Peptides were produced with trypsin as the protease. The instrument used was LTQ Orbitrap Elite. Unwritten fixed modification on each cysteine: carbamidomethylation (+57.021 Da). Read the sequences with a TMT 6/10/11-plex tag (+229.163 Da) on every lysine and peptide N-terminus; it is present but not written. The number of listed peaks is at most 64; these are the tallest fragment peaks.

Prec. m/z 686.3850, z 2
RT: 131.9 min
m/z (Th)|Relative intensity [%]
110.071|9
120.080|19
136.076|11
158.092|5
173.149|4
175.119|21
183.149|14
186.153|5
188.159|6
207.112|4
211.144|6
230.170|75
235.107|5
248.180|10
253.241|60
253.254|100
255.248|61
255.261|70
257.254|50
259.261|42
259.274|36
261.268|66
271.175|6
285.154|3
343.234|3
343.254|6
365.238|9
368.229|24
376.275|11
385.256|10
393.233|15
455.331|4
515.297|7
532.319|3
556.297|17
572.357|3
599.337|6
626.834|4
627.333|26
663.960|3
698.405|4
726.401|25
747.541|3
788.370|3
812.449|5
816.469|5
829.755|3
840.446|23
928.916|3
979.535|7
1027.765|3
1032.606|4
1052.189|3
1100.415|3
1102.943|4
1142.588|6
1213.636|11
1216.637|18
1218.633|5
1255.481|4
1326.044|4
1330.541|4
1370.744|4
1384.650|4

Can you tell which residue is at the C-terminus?
Arginine, symbol R.

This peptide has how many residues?
Peptide length = 9 residues.

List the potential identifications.
YYAVNFPLR 0.99

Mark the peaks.
230.170 (tag ion) | 627.333 (b3) | 726.401 (b4) | 368.229 (y3-17) | 840.446 (b5) | 175.119 (y1) | 120.080 (imm(F)) | 556.297 (b2) | 393.233 (b1) | 136.076 (imm(Y)) | 385.256 (y3) | 365.238 (a1) | 979.535 (y8) | 515.297 (y4-17) | 271.175 (y2-17) | 599.337 (a3) | 816.469 (y7) | 812.449 (a5) | 158.092 (y1-17) | 698.405 (a4) | 532.319 (y4) | 285.154 (internal AVN)

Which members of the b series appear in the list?
b1, b2, b3, b4 and b5.